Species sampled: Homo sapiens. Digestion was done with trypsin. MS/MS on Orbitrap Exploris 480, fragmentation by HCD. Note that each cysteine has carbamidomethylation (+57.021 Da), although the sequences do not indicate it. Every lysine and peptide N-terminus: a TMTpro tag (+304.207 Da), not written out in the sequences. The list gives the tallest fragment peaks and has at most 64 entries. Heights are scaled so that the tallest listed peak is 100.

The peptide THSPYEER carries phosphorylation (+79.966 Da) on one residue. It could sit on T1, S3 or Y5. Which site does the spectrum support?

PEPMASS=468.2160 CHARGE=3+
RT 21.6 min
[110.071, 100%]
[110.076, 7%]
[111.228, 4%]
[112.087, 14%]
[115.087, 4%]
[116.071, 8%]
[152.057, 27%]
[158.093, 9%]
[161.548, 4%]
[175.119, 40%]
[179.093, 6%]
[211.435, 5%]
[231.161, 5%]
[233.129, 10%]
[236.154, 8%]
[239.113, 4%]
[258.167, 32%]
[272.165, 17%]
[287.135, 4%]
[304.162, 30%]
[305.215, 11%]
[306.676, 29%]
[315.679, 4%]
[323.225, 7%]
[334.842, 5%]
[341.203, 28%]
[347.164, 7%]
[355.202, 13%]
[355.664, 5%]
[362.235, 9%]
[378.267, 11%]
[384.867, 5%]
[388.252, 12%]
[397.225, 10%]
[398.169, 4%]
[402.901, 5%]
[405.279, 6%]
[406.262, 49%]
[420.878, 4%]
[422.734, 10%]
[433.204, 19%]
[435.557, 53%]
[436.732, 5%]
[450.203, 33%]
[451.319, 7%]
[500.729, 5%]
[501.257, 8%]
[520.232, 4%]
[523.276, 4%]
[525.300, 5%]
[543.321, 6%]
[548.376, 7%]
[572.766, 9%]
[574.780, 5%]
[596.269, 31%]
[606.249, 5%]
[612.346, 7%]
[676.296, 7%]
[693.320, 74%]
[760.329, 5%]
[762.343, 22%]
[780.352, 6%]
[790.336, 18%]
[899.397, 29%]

Looking at b2++ at 272.165, b1 at 406.262 and b2 at 543.321, the match is with S3, not with T1. Judged by y5++ at 347.164, y4 at 596.269 and y5 at 693.320, the fit is to S3 and not to Y5. The residue carrying it is S3: THS[Phospho]PYEER.

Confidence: 99%
Peaks accounted for: immonium H 110.071; y5 693.320; precursor-H3PO4+++ 435.557; b1 406.262; y1 175.119; y7-H3PO4++ 450.203; y4 596.269; y2 304.162; b3-H3PO4++ 306.676; y7-H3PO4 899.397; y6-H3PO4 762.343; y3 433.204; b2++ 272.165; immonium R-NH3 112.087; b4-H3PO4++ 355.202; tag ion 305.215; a1 378.267; y1-NH3 158.093; b6-H3PO4++ 501.257; y5++ 347.164; b3-H3PO4 612.346; y5-NH3 676.296; b2 543.321; b5-H3PO4++ 436.732; b3++ 355.664; y2-NH3 287.135